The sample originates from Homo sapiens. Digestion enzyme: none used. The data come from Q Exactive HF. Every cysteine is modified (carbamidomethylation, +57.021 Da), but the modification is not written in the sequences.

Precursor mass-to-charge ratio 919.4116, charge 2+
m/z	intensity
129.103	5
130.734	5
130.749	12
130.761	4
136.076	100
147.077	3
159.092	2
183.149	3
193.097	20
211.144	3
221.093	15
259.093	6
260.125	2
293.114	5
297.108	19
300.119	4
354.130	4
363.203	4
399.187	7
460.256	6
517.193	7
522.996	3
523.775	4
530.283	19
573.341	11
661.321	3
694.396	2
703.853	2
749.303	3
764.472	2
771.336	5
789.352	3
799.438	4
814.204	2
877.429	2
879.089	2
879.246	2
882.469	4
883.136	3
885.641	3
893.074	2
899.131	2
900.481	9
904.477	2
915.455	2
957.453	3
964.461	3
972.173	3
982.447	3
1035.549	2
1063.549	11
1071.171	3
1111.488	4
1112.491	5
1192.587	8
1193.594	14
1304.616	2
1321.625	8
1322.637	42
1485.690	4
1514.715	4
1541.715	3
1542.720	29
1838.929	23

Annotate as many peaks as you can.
[(136.08, "immonium Y"), (183.15, "a(2)"), (211.14, "b(2)"), (297.11, "y(2)"), (354.13, "y(3)"), (363.20, "int(PPPA)"), (399.19, "int(APET)"), (460.26, "int(PPPPA)"), (517.19, "y(4)"), (573.34, "b(6)"), (749.30, "int(PETYEE)"), (799.44, "b(8)"), (882.47, "b(9)-H2O"), (900.48, "b(9)"), (1035.55, "a(10)"), (1063.55, "b(10)"), (1192.59, "b(11)"), (1321.63, "b(12)"), (1541.72, "b(14)")]

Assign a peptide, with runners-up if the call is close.
LPPPPAPETYEEYGYD
Match confidence: almost certain
Next best: -